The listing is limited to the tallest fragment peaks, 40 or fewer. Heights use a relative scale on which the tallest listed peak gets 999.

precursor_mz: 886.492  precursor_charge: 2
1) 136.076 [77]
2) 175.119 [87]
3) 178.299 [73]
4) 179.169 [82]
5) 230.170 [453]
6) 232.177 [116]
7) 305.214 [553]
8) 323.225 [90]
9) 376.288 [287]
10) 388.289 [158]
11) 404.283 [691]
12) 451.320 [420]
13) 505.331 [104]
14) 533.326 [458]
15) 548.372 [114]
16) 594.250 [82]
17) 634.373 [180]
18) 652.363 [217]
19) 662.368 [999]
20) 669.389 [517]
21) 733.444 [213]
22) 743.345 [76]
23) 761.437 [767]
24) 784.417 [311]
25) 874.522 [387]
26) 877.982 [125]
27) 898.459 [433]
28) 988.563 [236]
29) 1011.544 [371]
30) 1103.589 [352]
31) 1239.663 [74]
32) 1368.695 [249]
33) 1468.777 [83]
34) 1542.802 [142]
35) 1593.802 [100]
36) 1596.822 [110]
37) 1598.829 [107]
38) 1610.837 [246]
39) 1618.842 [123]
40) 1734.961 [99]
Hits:
* (tmtpro)-VEEVLNDW(diox)K(tmtpro) [highly likely, 90%]
Formula: C67[13C]14H128N14[15N]4O25 | Calculated monoisotopic mass: 1770.9649 Da | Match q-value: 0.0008 | Protein match: Rab3 GTPase-activating protein catalytic subunit (Rab3gap1, Q80UJ7) | Location: 30-38 | Residues whose order the peaks leave open: none
Ions assigned:
cleaved tag: 305.214
a1: 376.288
b1: 404.283
y1: 451.320
a2: 505.331
b2: 533.326
a3: 634.373
y2-NH3: 652.363
b3: 662.368
y2: 669.389
a4: 733.444
b4: 761.437
y3: 784.417
b5: 874.522
precursor-NH3²⁺: 877.982
y4: 898.459
b6: 988.563
y5: 1011.544
b7: 1103.589
y7: 1239.663
y8: 1368.695

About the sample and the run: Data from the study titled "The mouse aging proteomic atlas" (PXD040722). Species of origin: Mus musculus. Sample conditions: strain: C57BL/6J; genotype: wild type; mixed in run: ages 6, 15, 24 and 30 months. Digestion enzyme: trypsin. The instrument in this experiment was Orbitrap Fusion Lumos.